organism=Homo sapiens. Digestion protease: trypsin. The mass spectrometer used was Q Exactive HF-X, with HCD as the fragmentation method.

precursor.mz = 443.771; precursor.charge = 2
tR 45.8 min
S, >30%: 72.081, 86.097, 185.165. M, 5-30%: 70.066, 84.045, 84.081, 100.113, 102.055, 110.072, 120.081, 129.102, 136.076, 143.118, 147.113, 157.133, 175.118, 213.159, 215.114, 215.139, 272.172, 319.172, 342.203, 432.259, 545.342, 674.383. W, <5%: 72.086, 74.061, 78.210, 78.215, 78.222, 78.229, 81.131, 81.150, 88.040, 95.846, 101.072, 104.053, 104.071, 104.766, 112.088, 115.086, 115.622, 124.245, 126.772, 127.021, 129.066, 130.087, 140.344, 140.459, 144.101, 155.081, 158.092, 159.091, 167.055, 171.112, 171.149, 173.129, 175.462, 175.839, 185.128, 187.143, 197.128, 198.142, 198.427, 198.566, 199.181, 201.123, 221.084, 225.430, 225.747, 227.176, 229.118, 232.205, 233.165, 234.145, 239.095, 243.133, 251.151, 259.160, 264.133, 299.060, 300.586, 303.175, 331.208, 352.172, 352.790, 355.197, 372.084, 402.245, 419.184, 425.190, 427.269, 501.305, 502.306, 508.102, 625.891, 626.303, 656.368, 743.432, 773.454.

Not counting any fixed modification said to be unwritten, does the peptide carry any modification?
Modifications to report: none.

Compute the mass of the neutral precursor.
The calculation (m/z − 1.00728) × 2 returns 885.527 Da.

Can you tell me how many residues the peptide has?
The peptide is 8 residues long.

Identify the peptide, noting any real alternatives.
{"LVEIIGSR": 0.99}

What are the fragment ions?
* 86.097 = immonium L/I
* 185.165 = a2
* 72.081 = immonium V
* 674.383 = y6
* 213.159 = b2
* 175.118 = y1
* 432.259 = y4
* 319.172 = y3
* 545.342 = y5
* 342.203 = b3
* 143.118 = internal IG-28
* 84.045 = immonium E-18
* 215.139 = internal EI-28
* 102.055 = immonium E
* 158.092 = y1-17
* 201.123 = internal VE-28
* 199.181 = internal II-28
* 229.118 = internal VE
* 773.454 = y7
* 112.088 = immonium R-17
* 171.112 = internal IG
* 656.368 = y6-18
* 227.176 = internal II
* 243.133 = internal EI

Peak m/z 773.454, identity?
The peak at m/z 773.454 belongs to y7, i.e. the last 7 residues (VEIIGSR), charge 1+.

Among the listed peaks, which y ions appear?
y1, y3, y4, y5, y6 and y7.